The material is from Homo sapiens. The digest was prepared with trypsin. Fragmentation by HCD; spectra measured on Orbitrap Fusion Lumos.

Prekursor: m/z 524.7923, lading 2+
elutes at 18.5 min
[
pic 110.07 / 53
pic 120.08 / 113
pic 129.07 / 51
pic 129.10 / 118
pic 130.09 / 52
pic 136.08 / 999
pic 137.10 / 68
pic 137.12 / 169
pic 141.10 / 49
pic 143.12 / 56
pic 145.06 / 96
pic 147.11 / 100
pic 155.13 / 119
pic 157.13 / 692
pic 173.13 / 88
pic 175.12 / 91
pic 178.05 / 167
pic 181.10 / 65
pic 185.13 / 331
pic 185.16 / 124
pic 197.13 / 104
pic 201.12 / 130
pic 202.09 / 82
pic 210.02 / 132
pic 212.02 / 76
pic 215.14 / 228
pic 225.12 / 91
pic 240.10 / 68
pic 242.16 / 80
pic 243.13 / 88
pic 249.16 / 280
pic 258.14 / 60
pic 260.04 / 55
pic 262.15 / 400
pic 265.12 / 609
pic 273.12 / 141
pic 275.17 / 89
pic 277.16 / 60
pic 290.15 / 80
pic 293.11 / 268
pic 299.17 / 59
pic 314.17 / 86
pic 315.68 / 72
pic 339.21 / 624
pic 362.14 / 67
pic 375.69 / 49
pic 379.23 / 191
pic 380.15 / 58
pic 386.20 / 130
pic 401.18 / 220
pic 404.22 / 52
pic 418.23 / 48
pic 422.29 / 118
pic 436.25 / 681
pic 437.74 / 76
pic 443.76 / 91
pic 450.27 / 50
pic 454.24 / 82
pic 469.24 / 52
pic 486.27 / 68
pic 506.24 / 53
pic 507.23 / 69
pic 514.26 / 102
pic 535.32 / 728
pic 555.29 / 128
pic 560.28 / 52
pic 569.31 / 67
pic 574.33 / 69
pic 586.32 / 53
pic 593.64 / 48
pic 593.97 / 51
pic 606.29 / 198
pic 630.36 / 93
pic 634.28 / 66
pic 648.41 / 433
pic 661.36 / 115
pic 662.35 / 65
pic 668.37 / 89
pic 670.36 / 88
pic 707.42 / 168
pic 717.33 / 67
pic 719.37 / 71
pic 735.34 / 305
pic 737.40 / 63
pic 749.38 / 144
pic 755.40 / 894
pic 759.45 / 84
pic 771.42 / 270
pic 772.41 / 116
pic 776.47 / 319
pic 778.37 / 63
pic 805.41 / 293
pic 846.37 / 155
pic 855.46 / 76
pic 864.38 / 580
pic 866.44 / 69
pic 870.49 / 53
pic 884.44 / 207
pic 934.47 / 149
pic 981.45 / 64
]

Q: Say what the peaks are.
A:
mz,ion
185.13,y1
379.23,y3
436.25,y4
535.32,y5
648.41,y6
776.47,y7
145.06,b2
273.12,b3
401.18,b4
514.26,b5
759.45,y7-17

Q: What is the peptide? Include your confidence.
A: SGQQIVGPPR(+10) (confidence 99%)

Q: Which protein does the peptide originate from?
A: NSFL1 cofactor p47 (NSFL1C, Q9UNZ2), residues 102 to 111.